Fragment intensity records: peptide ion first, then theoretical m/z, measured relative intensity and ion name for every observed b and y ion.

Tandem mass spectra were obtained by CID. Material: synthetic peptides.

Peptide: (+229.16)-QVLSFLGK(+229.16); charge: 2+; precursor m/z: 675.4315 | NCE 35
- 992.634 | 74 y7+
- 974.587 | 14 b7+
- 917.566 | 38 b6+
- 893.566 | 92 y6+
- 804.482 | 41 b5+
- 780.482 | 100 y5+
- 693.450 | 57 y4+
- 657.413 | 60 b4+
- 570.381 | 81 b3+
- 546.381 | 56 y3+
- 457.297 | 79 b2+
- 433.297 | 65 y2+
- 376.276 | 18 y1+
- 358.229 | 74 b1+

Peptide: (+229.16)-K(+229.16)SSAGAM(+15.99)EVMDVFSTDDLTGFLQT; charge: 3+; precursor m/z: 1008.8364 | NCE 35
- 1689.768 | 3 y15+
- 1558.727 | 1 y14+
- 1453.222 | 1 b23++
- 1443.700 | 1 y13+
- 1389.193 | 46 b22++
- 1344.632 | 10 y12+
- 1335.734 | 1 b9+
- 1332.651 | 47 b21++
- 1259.116 | 14 b20++
- 1236.666 | 3 b8+
- 1230.606 | 25 b19++
- 1197.563 | 21 y11+
- 1180.082 | 13 b18++
- 1123.540 | 10 b17++
- 1110.531 | 3 y10+
- 1107.623 | 1 b7+
- 1066.026 | 9 b16++
- 960.588 | 13 b6+
- 957.989 | 16 b14++
- 914.473 | 100 b13++
- 894.457 | 17 y8+
- 889.551 | 8 b5+
- 840.939 | 48 b12++
- 832.529 | 6 b4+
- 791.404 | 23 b11++
- 779.430 | 6 y7+
- 761.492 | 2 b3+
- 733.891 | 9 b10++
- 668.371 | 16 b9++
- 666.346 | 7 y6+
- 618.837 | 4 b8++
- 587.428 | 7 b1+
- 565.298 | 3 y5+
- 554.315 | 2 b7++
- 508.277 | 2 y4+
- 445.279 | 1 b5++
- 416.768 | 1 b4++
- 361.208 | 1 y3+

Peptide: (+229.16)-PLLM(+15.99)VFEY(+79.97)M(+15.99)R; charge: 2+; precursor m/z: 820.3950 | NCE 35
- 1465.671 | 20 b9+
- 1318.636 | 16 b8+
- 1313.567 | 4 y9+
- 1200.483 | 24 y8+
- 1087.399 | 35 y7+
- 1075.606 | 61 b7+
- 946.563 | 37 b6+
- 940.363 | 40 y6+
- 841.295 | 50 y5+
- 799.495 | 93 b5+
- 700.427 | 53 b4+
- 694.227 | 21 y4+
- 657.287 | 7 y9++
- 600.745 | 6 y8++
- 565.184 | 47 y3+
- 553.391 | 100 b3+
- 544.203 | 3 y7++
- 470.685 | 2 y6++
- 440.307 | 53 b2+
- 421.151 | 3 y5++
- 327.223 | 3 b1+
- 322.154 | 2 y2+

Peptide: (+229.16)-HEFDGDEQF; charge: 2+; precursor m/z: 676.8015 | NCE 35
- 1187.517 | 1 b8+
- 1059.458 | 30 b7+
- 986.374 | 1 y8+
- 930.415 | 18 b6+
- 857.331 | 3 y7+
- 815.389 | 4 b5+
- 758.367 | 11 b4+
- 710.263 | 2 y6+
- 643.340 | 9 b3+
- 595.236 | 80 y5+
- 594.262 | 100 b8++
- 530.233 | 30 b7++
- 496.272 | 7 b2+
- 465.711 | 30 b6++
- 423.187 | 1 y3+
- 379.687 | 2 b4++
- 367.229 | 3 b1+
- 294.145 | 3 y2+

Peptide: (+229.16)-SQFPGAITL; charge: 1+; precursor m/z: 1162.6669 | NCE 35
- 1031.572 | 44 b8+
- 930.525 | 100 b7+
- 846.472 | 1 y8+
- 817.441 | 72 b6+
- 746.403 | 13 b5+
- 718.413 | 7 y7+
- 689.382 | 3 b4+
- 592.329 | 67 b3+
- 571.345 | 12 y6+
- 445.261 | 20 b2+
- 417.271 | 3 y4+

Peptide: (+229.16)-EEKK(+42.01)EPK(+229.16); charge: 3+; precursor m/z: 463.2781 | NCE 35
- 915.498 | 2 b5+
- 900.572 | 2 y5+
- 786.456 | 5 b4+
- 616.350 | 40 b3+
- 602.371 | 16 y3+
- 515.311 | 1 y6++
- 506.779 | 2 b6++
- 488.255 | 1 b2+
- 473.328 | 100 y2+
- 458.253 | 7 b5++
- 393.732 | 13 b4++
- 386.742 | 5 y4++
- 376.276 | 11 y1+
- 359.213 | 2 b1+
- 308.679 | 3 b3++
- 301.689 | 3 y3++
- 237.168 | 19 y2++

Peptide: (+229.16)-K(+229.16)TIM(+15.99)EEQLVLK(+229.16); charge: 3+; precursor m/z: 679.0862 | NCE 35
- 958.613 | 6 y6+
- 830.491 | 17 b10++
- 829.571 | 17 y5+
- 773.949 | 78 b9++
- 724.415 | 100 b8++
- 701.512 | 28 y4+
- 667.873 | 33 b7++
- 603.844 | 22 b6++
- 588.428 | 61 y3+
- 539.323 | 11 b5++
- 489.360 | 72 y2+
- 474.801 | 6 b4++
- 401.284 | 11 b3++
- 376.276 | 33 y1+

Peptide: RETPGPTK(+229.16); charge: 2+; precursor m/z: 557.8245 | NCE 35
- 958.541 | 82 y7+
- 829.498 | 32 y6+
- 739.373 | 14 b7+
- 728.450 | 68 y5+
- 638.326 | 5 b6+
- 631.398 | 14 y4+
- 574.376 | 23 y3+
- 541.273 | 100 b5+
- 484.251 | 14 b4+
- 479.774 | 23 y7++
- 477.323 | 18 y2+
- 415.253 | 14 y6++
- 387.199 | 27 b3+
- 376.276 | 36 y1+
- 370.190 | 14 b7++
- 364.729 | 27 y5++
- 316.202 | 9 y4++
- 286.151 | 23 b2+

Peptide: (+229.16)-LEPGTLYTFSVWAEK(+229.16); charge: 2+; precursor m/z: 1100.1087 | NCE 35
- 1856.963 | 10 y14+
- 1823.942 | 13 b14+
- 1727.921 | 100 y13+
- 1694.899 | 7 b13+
- 1630.868 | 12 y12+
- 1623.862 | 14 b12+
- 1573.846 | 10 y11+
- 1472.799 | 17 y10+
- 1437.783 | 15 b11+
- 1359.715 | 38 y9+
- 1338.714 | 12 b10+
- 1251.682 | 12 b9+
- 1196.651 | 35 y8+
- 1104.614 | 5 b8+
- 1003.566 | 26 b7+
- 948.535 | 37 y6+
- 928.985 | 23 y14++
- 864.464 | 7 y13++
- 861.503 | 21 y5+
- 840.503 | 25 b6+
- 815.938 | 27 y12++
- 787.427 | 10 y11++
- 762.435 | 64 y4+
- 727.419 | 16 b5+
- 626.371 | 9 b4+
- 598.829 | 2 y8++
- 576.355 | 30 y3+
- 569.350 | 5 b3+
- 505.318 | 20 y2+
- 472.297 | 85 b2+
- 376.276 | 24 y1+
- 343.254 | 20 b1+

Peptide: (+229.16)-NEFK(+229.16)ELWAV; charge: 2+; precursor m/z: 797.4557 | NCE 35
- 1250.698 | 5 y8+
- 1219.709 | 6 b6+
- 1121.656 | 11 y7+
- 1106.625 | 4 b5+
- 977.582 | 2 b4+
- 974.587 | 4 y6+
- 738.916 | 93 b8++
- 703.398 | 97 b7++
- 625.853 | 1 y8++
- 620.324 | 3 b3+
- 610.358 | 100 b6++
- 553.816 | 46 b5++
- 489.295 | 9 b4++
- 488.287 | 1 y4+
- 473.256 | 10 b2+
- 344.213 | 4 b1+

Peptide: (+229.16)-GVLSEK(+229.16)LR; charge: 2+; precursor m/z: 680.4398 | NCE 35
- 1185.761 | 78 b7+
- 1073.688 | 30 y7+
- 1072.677 | 21 b6+
- 974.620 | 78 y6+
- 861.536 | 65 y5+
- 774.503 | 19 y4+
- 715.419 | 75 b5+
- 645.461 | 100 y3+
- 593.384 | 94 b7++
- 586.376 | 41 b4+
- 536.842 | 51 b6++
- 499.344 | 47 b3+
- 487.813 | 13 y6++
- 431.271 | 1 y5++
- 387.755 | 1 y4++
- 386.260 | 60 b2+
- 288.203 | 7 y2+
- 287.192 | 33 b1+

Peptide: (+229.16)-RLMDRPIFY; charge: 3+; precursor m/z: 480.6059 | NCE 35
- 745.423 | 3 b4+
- 695.388 | 34 y5+
- 630.396 | 28 b3+
- 556.334 | 14 b7++
- 539.286 | 10 y4+
- 499.792 | 3 b6++
- 471.231 | 3 y7++
- 451.266 | 24 b5++
- 373.215 | 100 b4++
- 329.150 | 21 y2+
- 315.702 | 3 b3++
- 193.639 | 10 b1++
- 182.081 | 21 y1+